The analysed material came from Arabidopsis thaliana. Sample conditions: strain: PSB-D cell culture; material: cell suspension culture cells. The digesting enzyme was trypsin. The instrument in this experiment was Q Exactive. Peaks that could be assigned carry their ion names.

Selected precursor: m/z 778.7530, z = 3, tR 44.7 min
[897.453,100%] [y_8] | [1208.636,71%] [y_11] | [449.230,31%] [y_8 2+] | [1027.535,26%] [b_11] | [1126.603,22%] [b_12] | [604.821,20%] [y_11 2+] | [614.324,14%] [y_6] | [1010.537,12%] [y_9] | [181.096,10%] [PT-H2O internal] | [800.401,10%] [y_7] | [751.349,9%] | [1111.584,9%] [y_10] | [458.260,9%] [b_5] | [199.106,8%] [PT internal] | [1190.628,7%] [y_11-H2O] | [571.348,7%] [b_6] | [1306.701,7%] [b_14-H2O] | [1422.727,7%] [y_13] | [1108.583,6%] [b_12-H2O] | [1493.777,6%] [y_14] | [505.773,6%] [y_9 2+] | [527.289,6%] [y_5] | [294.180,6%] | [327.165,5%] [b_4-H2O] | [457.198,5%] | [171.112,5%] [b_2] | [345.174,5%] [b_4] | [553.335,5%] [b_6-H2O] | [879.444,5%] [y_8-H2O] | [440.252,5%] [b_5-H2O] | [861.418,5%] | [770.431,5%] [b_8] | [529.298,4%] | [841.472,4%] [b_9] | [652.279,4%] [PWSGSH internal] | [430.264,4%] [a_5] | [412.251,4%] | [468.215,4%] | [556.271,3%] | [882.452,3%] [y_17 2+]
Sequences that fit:
- IGSSLIAQAADVPTLPWSGSHVK | 99%
Modifications: none | Molecular formula: C105H168N28O32 | Theoretical neutral mass: 2333.2379 Da | Mass error: -0.3 ppm